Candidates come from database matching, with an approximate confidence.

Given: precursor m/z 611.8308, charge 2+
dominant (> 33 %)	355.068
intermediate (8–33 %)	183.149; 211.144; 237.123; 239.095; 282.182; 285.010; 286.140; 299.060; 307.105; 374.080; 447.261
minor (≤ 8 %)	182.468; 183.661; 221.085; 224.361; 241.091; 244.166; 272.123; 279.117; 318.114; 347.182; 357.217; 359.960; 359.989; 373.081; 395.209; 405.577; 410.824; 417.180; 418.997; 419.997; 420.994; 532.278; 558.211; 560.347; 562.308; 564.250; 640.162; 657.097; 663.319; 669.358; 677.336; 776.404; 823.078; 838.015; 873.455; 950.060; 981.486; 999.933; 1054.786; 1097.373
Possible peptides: {"VDGLMFIPIAF": "high, 85%", "other": "very low, 15%"}
Formula: C60H91N11O14S; Mass error: +0.2 ppm; Share of listed intensity explained: 14%; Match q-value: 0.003; Protein match: Ferrochelatase, mitochondrial (HEM15, P16622); Observed mass: 1221.647 Da
Peak annotations: y2 at 237.123, b3 at 272.123, y4 at 447.261, y5 at 560.347, b6 at 663.319, b7 at 776.404, b8 at 873.455

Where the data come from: Origin (species): Saccharomyces cerevisiae. Sample conditions: material: affinity pull-down eluate. The proteins had been digested by trypsin. Acquisition instrument: Orbitrap Fusion Lumos. Fragment peaks have been charge-reduced to 1+ wherever their charge could be determined.